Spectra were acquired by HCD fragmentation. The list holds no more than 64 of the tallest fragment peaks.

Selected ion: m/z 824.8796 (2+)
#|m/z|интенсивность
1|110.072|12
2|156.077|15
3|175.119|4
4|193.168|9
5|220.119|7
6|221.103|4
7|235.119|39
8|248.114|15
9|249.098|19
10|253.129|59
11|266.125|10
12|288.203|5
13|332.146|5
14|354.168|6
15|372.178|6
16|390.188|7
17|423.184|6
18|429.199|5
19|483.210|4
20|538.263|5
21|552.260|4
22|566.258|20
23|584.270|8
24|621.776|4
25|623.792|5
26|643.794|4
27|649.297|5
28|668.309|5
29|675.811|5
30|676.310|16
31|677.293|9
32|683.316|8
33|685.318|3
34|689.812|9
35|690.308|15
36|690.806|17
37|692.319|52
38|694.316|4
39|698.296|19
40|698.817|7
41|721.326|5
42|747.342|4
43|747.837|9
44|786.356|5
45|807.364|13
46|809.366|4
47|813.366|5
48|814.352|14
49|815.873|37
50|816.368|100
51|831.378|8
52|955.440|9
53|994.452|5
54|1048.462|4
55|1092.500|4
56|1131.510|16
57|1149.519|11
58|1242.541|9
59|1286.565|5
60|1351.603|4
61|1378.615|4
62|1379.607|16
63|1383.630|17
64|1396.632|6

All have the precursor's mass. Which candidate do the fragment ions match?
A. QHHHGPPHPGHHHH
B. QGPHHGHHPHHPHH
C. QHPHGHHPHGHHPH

Candidate C: QHPHGHHPHGHHPH.

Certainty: 0.99
Assignments:
156.077 y1
253.129 y2
390.188 y3
584.270 y5
721.326 y6
955.440 y8
1092.500 y9
1149.519 y10
643.794 y11^2
1383.630 y12
692.319 y12^2
266.125 b2
694.316 b6
831.378 b7
1396.632 b12
698.817 b12^2
747.342 b13^2
235.119 y2-H2O
372.178 y3-H2O
248.114 b2-H2O
249.098 b2-NH3
483.210 b4-NH3
676.310 b6-H2O
677.293 b6-NH3
813.366 b7-H2O
814.352 b7-NH3
1048.462 b9-NH3
1242.541 b11-NH3
621.776 b11-NH3^2
1378.615 b12-H2O
1379.607 b12-NH3
689.812 b12-H2O^2
690.308 b12-NH3^2
815.873 parent-H2O^2
816.368 parent-NH3^2
332.146 int(HGH)
429.199 int(HPHG)
566.258 int(PHGHH)
110.072 immonium H
690.806 b12-NH3^2 13C